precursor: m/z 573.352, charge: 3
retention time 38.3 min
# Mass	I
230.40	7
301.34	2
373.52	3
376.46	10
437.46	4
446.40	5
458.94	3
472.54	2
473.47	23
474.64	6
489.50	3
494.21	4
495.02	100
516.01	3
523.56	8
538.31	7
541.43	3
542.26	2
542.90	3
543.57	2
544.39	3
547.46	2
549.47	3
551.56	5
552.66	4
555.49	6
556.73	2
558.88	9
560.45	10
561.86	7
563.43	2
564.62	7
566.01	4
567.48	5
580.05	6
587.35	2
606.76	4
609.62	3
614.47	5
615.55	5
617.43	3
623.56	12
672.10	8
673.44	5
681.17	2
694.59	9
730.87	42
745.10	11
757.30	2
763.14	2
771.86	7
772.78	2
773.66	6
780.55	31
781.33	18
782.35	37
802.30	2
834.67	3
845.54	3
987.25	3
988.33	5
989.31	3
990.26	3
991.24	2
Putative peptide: [+229.1629]-TGK[+229.1629]QDGLSPK[+229.1629]
Probability: 0.99
Close rivals: none found
Molecular formula: C67[13C]12H135N16[15N]3O22
Theoretical neutral mass: 1717.0343 Da
Explained intensity: 44%
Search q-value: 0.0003
Source protein: SH3 and PX domain-containing protein 2B (SH3PXD2B, A1X283)
Residues: 713-722
Taxon: Homo sapiens
Order taken from the database: G2-Q4
Peaks accounted for:
| m/z | ion |
|---|---|
| 376.46 | y1 |
| 473.47 | y2 |
| 560.45 | y3 |
| 673.44 | y4 |
| 730.87 | y5 |
| 845.54 | y6 |
| 694.59 | y9^2 |
| 495.02 | b5^2 |
| 623.56 | b8^2 |
| 672.10 | b9^2 |
| 474.64 | y2 isotope |

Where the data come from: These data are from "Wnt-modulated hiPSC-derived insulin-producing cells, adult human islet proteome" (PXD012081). The origin of the sample is Homo sapiens. Recorded for this sample: run type: fraction series; material: hiPSC-derived pancreatic endocrine cells and adult pancreatic islets (mixed in TMT pool); extract: basic pH reversed-phase peptide fraction. Digest: trypsin. MS/MS on Orbitrap Fusion, fragmentation by CID. Fragments were measured at unit resolution, so match them within 0.5 m/z.